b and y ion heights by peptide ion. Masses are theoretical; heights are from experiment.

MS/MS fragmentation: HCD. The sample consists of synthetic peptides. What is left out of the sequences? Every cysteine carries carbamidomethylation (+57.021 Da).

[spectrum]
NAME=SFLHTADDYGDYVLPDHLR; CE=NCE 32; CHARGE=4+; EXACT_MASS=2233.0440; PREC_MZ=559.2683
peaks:
175.1190,5 (y1);
213.1346,2 (y3^2);
235.1077,6 (b2);
288.2030,2 (y2);
319.1745,32 (y5^2);
338.1907,2 (y8^3);
375.7165,16 (y6^2);
425.2619,22 (y3);
444.1983,4 (b8^2);
485.2507,7 (b4);
506.7823,5 (y8^2);
540.2889,7 (y4);
564.2958,3 (y9^2);
586.2984,5 (b5);
592.8066,7 (y10^2);
611.7542,3 (b11^2);
637.3416,100 (y5);
657.3355,3 (b6);
674.3383,2 (y11^2);
750.4257,35 (y6);
772.3624,5 (b7);
849.4941,11 (y7);
887.3893,35 (b8);
1012.5574,2 (y8);
1050.4528,2 (b9);
1222.5011,8 (b11)

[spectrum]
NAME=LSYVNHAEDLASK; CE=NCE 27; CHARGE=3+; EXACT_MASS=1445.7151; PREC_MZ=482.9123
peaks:
147.1128,3 (y1);
201.1234,15 (b2);
234.1448,8 (y2);
305.1819,3 (y3);
418.2660,7 (y4);
435.7194,5 (y8^2);
492.7409,18 (y9^2);
533.2930,3 (y5);
542.2751,20 (y10^2);
623.8068,75 (y11^2);
662.3356,4 (y6);
667.3228,100 (y12^2);
733.3727,7 (y7);
870.4316,4 (y8);
984.4745,5 (y9);
1029.4636,1 (b9);
1083.5430,1 (y10)

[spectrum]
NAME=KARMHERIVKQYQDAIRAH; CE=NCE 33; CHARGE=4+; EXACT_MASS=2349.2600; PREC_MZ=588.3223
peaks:
156.0768,100 (y1);
284.1717,10 (y5^2);
383.2150,7 (y3);
405.7145,2 (y7^2);
455.2454,5 (b7^2);
459.9347,14 (b11^3);
487.2462,7 (y8^2);
496.2990,12 (y4);
514.2892,17 (b12^3);
556.9753,12 (b13^3);
561.3217,10 (b9^2);
567.3362,24 (y5);
595.3177,14 (b14^3);
615.3229,5 (y10^2);
618.9967,5 (b15^3);
625.3691,24 (b10^2);
682.3631,52 (y6);
689.3984,19 (b11^2);
708.7251,10 (b17^3);
732.4041,7 (b18^3);
770.9301,10 (b12^2);
810.4217,17 (y7);
973.4850,5 (y8)

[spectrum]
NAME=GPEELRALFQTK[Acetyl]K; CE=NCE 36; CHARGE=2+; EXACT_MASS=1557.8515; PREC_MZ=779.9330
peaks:
147.1128,47 (y1);
155.0815,26 (b2);
284.1241,11 (b3);
317.2183,100 (y2);
413.1667,5 (b4);
418.2660,52 (y3);
433.7402,4 (b8^2);
526.2507,5 (b5);
546.3246,13 (y4);
573.8533,4 (y9^2);
638.3746,13 (y10^2);
682.3519,20 (b6);
693.3930,17 (y5);
751.4223,6 (y12^2);
753.3890,20 (b7);
866.4730,42 (b8);
877.5142,7 (y7);
1013.5414,61 (b9);
1033.6152,15 (y8);
1141.6000,73 (b10);
1146.6993,12 (y9);
1242.6477,48 (b11);
1275.7419,7 (y10);
1404.7845,6 (y11);
1412.7533,19 (b12)

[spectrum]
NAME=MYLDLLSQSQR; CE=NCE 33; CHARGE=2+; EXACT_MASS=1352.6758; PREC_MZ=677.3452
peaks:
175.1190,17 (y1);
295.1111,70 (b2);
303.1775,5 (y2);
390.2096,14 (y3);
408.1952,11 (b3);
518.2681,22 (y4);
523.2221,24 (b4);
605.3002,100 (y5);
636.3062,7 (b5);
718.3842,76 (y6);
749.3902,2 (b6);
831.4683,41 (y7);
946.4952,77 (y8);
1059.5793,65 (y9);
1222.6426,8 (y10)

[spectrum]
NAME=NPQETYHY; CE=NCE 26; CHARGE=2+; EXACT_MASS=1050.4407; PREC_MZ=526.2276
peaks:
182.0812,22 (y1);
212.1030,5 (b2);
319.1401,9 (y2);
340.1616,6 (b3);
420.6798,5 (y6^2);
469.2041,100 (b4);
482.2034,11 (y3);
583.2511,12 (y4);
712.2937,25 (y5);
840.3522,11 (y6);
937.4050,3 (y7)

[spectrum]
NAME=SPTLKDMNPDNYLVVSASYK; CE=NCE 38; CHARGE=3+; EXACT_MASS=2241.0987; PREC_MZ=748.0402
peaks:
147.1128,57 (y1);
185.0921,50 (b2);
199.1077,16 (y3^2);
286.1397,31 (b3);
310.1761,50 (y2);
397.2082,69 (y3);
399.2238,21 (b4);
468.2453,44 (y4);
550.2581,5 (b10^2);
555.2773,100 (y5);
642.3457,25 (b6);
654.3457,97 (y6);
688.8112,8 (b12^2);
753.4141,96 (y7);
773.3862,31 (b7);
866.4982,61 (y8);
887.4291,54 (b8);
1029.5615,15 (y9);
1099.5088,6 (b10);
1143.6045,7 (y10);
1213.5518,13 (b11)

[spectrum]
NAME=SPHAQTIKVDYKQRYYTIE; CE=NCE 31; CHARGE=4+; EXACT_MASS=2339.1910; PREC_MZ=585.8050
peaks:
148.0604,100 (y1);
185.0921,13 (b2);
261.1445,19 (y2);
322.1510,8 (b3);
393.1881,4 (b4);
432.2403,2 (b8^2);
481.7745,4 (b9^2);
493.2489,4 (y11^3);
539.2880,16 (b10^2);
550.7904,1 (y8^2);
551.6337,1 (b14^3);
605.9882,3 (b15^3);
620.8196,2 (b11^2);
622.2944,5 (b6);
632.3220,9 (y9^2);
660.3427,7 (b16^3);
673.6897,3 (y16^3);
684.8671,1 (b12^2);
694.0252,48 (b17^3);
719.3760,7 (y17^3);
731.7199,9 (b18^3);
735.3784,5 (b7);
739.3698,2 (y11^2);
803.4172,4 (y12^2);
863.4734,2 (b8);
972.4785,2 (y7);
990.0103,1 (b16^2);
1040.5342,4 (b17^2);
1077.5687,2 (b10);
1078.5604,1 (y17^2)

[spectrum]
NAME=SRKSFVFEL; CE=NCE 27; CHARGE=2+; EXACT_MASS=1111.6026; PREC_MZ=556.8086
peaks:
132.1019,9 (y1);
244.1404,5 (b2);
261.1445,13 (y2);
353.2057,4 (b6^2);
372.2354,3 (b3);
408.2129,15 (y3);
426.7400,21 (b7^2);
459.2674,3 (b4);
491.2613,100 (b8^2);
507.2813,1 (y4);
606.3358,10 (b5);
705.4042,53 (b6);
852.4727,46 (b7);
869.4767,1 (y7);
981.5153,14 (b8)

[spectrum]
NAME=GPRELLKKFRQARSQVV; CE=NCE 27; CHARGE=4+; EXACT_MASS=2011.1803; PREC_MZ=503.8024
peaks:
118.0863,33 (y1);
440.2252,17 (b4);
449.6053,17 (y11^3);
524.9948,33 (y13^3);
545.8094,17 (y9^2);
553.3093,17 (b5);
599.3516,50 (b15^3);
609.8569,100 (y10^2);
632.3744,83 (b16^3);
666.3933,33 (b6);
673.9044,67 (y11^2)

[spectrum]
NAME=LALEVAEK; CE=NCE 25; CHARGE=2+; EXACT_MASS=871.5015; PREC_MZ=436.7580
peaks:
147.1128,2 (y1);
185.1284,43 (b2);
276.1554,3 (y2);
298.2125,3 (b3);
344.6974,11 (y6^2);
347.1925,7 (y3);
380.2160,1 (y7^2);
427.2551,2 (b4);
446.2609,14 (y4);
575.3035,23 (y5);
688.3876,100 (y6);
759.4247,49 (y7)